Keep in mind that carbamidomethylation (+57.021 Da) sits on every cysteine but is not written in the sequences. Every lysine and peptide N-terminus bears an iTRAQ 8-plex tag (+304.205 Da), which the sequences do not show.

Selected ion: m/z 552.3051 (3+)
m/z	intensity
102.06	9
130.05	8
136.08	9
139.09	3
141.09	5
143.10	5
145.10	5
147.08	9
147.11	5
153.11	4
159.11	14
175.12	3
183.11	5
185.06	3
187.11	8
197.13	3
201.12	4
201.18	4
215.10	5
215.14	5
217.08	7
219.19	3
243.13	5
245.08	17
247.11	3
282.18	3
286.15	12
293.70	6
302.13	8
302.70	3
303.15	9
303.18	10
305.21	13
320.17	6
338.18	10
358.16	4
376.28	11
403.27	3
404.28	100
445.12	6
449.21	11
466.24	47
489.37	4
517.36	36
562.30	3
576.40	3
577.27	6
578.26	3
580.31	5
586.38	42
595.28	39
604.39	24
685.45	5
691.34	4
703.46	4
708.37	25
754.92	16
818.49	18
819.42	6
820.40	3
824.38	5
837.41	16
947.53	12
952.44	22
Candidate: VISVDELEYRQ
Assignment confidence: firm
Not ruled out: none close
Theoretical neutral mass: 1653.8881 Da
Protein: Eukaryotic translation initiation factor 4E nuclear import factor 1 (Eif4enif1, A0A8I6A9M0)
Order not fixed by the main ion series: none
Matched peaks:
  102.06 immonium E
  130.05 y1-NH3
  136.08 immonium Y
  147.08 y1
  159.11 internal SV-CO
  183.11 internal IS-H2O
  187.11 internal SV
  201.12 internal IS
  215.10 internal VD
  215.14 internal EL-CO
  217.08 internal DE-CO
  243.13 internal EL
  245.08 internal DE
  286.15 y2-NH3
  302.13 internal SVD
  303.18 y2
  305.21 whole tag
  320.17 internal YR
  358.16 internal DEL
  376.28 a1
  404.28 b1
  449.21 y3-NH3
  466.24 y3
  489.37 a2
  517.36 b2
  562.30 internal LEYR
  576.40 a3
  577.27 y4-H2O
  578.26 y4-NH3
  586.38 b3-H2O
  595.28 y4
  604.39 b3
  685.45 b4-H2O
  691.34 y5-NH3
  703.46 b4
  708.37 y5
  754.92 b10(2+)
  818.49 b5
  837.41 y6
  947.53 b6
  952.44 y7

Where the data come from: The sample under study is from Rattus rattus. Conditions of this sample: material: INS-1E insulinoma cells; strain: INS-1E. Proteolysis: trypsin. Note that the data were acquired on LTQ Orbitrap Velos with HCD fragmentation.